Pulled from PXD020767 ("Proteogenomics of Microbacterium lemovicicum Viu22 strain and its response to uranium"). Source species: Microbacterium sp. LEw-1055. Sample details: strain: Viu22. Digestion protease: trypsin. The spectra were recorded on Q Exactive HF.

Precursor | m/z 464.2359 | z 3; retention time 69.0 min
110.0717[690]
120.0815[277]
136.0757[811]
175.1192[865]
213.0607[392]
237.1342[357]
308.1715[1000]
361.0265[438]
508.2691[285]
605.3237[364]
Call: VHAVYDTPFWR [near certain]
Calculated monoisotopic mass: 1389.6830 Da
Error: +2.1 ppm
Explained intensity: 85%
Cleavages seen: 5 of 10
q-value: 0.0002
Protein: Putrescine oxidase (DC432_00935, A0A2T7WX07)
Measured neutral mass: 1389.686 Da
Order taken from the database: V1-H2, V4-T7, F9-W10
Fragment ions: y1 at 175.1192; y3 at 508.2691; y4 at 605.3237; b2 at 237.1342; b3 at 308.1715; imm(H) at 110.0717; imm(F) at 120.0815; imm(Y) at 136.0757